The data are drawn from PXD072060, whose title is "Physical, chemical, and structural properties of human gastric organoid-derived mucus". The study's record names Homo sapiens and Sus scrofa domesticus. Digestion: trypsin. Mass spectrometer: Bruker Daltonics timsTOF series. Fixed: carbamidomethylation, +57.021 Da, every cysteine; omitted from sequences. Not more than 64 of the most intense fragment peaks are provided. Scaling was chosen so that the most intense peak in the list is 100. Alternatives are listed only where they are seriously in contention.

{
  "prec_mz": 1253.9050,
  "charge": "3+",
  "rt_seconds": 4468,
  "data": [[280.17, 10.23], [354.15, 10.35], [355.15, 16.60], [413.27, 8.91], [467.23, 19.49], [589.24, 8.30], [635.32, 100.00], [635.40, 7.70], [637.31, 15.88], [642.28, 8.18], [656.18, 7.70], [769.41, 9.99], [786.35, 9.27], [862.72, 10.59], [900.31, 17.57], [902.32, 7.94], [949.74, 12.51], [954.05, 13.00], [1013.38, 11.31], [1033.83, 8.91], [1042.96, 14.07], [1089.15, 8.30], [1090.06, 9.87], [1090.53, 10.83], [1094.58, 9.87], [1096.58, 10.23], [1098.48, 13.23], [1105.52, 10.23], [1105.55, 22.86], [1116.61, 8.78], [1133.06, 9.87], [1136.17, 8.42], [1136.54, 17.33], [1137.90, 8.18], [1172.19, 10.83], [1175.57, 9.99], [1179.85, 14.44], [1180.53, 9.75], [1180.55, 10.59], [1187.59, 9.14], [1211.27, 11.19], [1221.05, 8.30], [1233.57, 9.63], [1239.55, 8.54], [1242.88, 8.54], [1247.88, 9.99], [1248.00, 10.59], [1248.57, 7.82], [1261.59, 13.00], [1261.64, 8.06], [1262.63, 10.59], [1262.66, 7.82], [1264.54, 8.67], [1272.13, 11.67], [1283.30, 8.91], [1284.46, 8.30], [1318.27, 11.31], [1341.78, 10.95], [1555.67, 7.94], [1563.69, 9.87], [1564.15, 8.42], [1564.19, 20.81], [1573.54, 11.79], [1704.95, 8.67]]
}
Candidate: DYCGCMIIEDEDAPISITLDDTKPDGSLPAIMGF
P(correct): 0.60
Peak labels:
mz,ion
354.15,y3
467.23,y4
635.32,y6
656.18,b5
900.31,b7
1013.38,b8
1094.58,y21 2+
1187.59,y23 2+
1247.88,precursor-H2O 3+